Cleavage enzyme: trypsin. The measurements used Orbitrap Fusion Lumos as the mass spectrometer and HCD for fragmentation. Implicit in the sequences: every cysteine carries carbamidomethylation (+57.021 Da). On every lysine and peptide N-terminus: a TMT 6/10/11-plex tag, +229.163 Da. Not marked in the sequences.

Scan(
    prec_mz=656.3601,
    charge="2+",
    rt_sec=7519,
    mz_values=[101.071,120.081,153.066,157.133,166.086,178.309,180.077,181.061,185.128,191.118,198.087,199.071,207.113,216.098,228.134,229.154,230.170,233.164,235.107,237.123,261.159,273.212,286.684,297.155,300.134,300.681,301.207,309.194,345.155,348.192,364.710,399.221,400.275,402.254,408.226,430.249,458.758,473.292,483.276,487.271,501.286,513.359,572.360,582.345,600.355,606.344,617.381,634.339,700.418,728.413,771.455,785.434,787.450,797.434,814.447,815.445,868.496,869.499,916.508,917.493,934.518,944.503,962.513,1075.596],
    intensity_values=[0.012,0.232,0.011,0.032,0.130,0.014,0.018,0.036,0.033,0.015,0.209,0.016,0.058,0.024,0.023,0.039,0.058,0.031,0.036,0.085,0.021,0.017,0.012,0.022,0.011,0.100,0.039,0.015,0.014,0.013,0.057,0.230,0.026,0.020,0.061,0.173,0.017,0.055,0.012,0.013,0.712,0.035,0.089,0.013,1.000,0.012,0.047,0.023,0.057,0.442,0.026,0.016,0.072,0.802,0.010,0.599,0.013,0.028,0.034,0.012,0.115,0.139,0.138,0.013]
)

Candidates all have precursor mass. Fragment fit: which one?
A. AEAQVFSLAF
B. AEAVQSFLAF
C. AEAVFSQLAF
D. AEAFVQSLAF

Best fit: B

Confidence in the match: firm
Labelled peaks: 166.086 = y1 | 237.123 = y2 | 301.207 = b1 | 430.249 = b2 | 501.286 = b3 | 600.355 = b4 | 728.413 = b5 | 815.445 = b6 | 962.513 = b7 | 1075.596 = b8 | 483.276 = b3-H2O | 582.345 = b4-H2O | 797.434 = b6-H2O | 944.503 = b7-H2O | 273.212 = a1 | 402.254 = a2 | 473.292 = a3 | 572.360 = a4 | 700.418 = a5 | 787.450 = a6 | 934.518 = a7 | 157.133 = internal-LA-CO | 185.128 = internal-LA | 198.087 = internal-QS-H2O | 207.113 = internal-SF-CO | 216.098 = internal-QS | 228.134 = internal-VQ | 233.164 = internal-FL-CO | 235.107 = internal-SF | 261.159 = internal-FL | 348.192 = internal-SFL | 101.071 = imm(Q) | 120.081 = imm(F) | 230.170 = cleaved tag